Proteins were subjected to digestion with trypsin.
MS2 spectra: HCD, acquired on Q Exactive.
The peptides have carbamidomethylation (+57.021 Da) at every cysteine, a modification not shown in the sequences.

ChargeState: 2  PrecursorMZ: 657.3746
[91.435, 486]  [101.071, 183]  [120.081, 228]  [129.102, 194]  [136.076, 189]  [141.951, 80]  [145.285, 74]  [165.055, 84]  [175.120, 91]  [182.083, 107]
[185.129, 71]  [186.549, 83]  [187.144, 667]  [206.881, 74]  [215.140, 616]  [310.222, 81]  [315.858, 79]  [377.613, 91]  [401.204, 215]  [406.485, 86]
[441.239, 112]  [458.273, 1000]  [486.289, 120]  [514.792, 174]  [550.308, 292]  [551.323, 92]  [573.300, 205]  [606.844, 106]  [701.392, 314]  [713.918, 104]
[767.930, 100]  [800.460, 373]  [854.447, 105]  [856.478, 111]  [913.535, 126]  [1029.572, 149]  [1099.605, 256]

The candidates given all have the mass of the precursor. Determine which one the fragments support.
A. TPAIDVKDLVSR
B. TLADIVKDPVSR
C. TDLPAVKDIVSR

TLADIVKDPVSR, listed as B. Per candidate, the matched b and y ions number 2 for A, 13 for B and 2 for C.

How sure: very high
Annotated peaks: y1 (175.120); int(LA) (185.129); a2 (187.144); b2 (215.140); b4 (401.204); y4-NH3 (441.239); y4 (458.273); y9²⁺ (514.792); y10²⁺ (550.308); y5 (573.300); y11²⁺ (606.844); y6 (701.392); y7 (800.460); b8 (856.478); y8 (913.535); y10 (1099.605)